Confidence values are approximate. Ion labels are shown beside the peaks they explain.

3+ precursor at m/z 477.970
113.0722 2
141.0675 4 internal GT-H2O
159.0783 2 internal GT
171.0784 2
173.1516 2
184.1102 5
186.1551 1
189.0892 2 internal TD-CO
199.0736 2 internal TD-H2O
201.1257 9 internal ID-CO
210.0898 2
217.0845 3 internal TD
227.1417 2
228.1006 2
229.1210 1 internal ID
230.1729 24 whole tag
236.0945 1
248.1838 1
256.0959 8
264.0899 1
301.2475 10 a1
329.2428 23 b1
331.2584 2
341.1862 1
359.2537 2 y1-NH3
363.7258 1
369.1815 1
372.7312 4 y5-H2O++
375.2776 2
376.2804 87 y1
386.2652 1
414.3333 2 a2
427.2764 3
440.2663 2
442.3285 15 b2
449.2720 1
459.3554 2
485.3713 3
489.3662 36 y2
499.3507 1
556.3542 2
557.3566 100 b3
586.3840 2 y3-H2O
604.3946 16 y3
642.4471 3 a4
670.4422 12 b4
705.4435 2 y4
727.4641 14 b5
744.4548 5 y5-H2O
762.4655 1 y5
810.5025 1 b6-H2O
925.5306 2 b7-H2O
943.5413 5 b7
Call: (tmt)-VIDLGTDIK(tmt) (secure)
Bonds covered: 8 of 8; Source protein: Corrinoid protein DSY3155 (DSY3155, Q24SP8); Position in protein: 124-132; Residues the ladder does not order: none

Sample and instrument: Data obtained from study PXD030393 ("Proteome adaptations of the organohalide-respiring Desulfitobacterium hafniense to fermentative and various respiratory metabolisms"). Biological source: Desulfitobacterium hafniense DCB-2. Sample conditions: strain: DCB-2; material: cells; extract: OFF-Gel peptide fraction; fraction: 01. Proteins were digested with trypsin. Instrument: Orbitrap Fusion Lumos, HCD.